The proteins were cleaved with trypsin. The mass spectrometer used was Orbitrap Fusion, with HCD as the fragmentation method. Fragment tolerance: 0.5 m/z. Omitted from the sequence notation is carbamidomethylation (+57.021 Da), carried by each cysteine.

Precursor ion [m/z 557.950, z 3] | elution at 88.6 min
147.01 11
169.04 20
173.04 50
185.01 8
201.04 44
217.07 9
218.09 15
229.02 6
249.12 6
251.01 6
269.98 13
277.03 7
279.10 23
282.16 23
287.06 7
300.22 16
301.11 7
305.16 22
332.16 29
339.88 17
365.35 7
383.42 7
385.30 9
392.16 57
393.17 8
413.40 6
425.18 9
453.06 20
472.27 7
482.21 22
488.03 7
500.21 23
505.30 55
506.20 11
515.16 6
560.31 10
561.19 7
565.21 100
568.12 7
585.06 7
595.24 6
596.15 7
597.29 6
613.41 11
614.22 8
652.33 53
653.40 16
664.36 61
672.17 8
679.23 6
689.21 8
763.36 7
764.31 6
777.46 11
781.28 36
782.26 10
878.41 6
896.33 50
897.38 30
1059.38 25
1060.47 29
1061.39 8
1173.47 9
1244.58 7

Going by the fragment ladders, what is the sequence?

The precursor has m/z 557.950 and charge 3+, which gives a neutral mass of 1670.828 Da.

y series | from C-terminus | start H2O + H+ (19.018):
y1 147.01: +127.99 = K/Q
y2 218.09: +71.08 = A
y3 305.16: +87.07 = S
y4 392.16: +87.00 = S
y5 505.30: +113.14 = L/I
y6 652.33: +147.03 = F
y7 781.28: +128.95 = E
y8 896.33: +115.05 = D
y9 1059.38: +163.05 = Y
Remainder from the last y ion to MH+: 612.46 = residues not identified by this step

From the N-terminus, the b series, with one proton (1.007) as its origin:
b2 201.04: +200.03 = a gap (could be A + E, or L/I + S, or T + V, in either order)
b3 332.16: +131.12 = M
b5 500.21: +168.05 = a gap (could be A + P, in either order)

Across the two ladders, b 500.21 to the complement of y 1059.38: 113.25 = L/I

That gives [200.03]M[168.05]LYDEFLSSA(K/Q); these steps do not settle the rest. L = Leu or Ile.

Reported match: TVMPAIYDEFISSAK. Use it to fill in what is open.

200.03: TV, 200.116 by calculation
168.05: PA, 168.090 by calculation
Total: 1670.823 Da calculated, 1670.828 Da from the precursor.

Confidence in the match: firm, 99%
Assignments:
147.01 → y1 +K
218.09 → y2 +A
305.16 → y3 +S
392.16 → y4 +S
505.30 → y5 +I
652.33 → y6 +F
781.28 → y7 +E
896.33 → y8 +D
1059.38 → y9 +Y
201.04 → b2 +TV
332.16 → b3 +M
500.21 → b5 +PA
287.06 → y3-H2O
878.41 → y8-H2O
482.21 → b5-H2O
595.24 → b6-H2O
173.04 → a2
472.27 → a5
613.41 → b6 or y11-H2O(2+)
393.17 → y4 iso1
506.20 → y5 iso1
653.40 → y6 iso1
782.26 → y7 iso1
897.38 → y8 iso1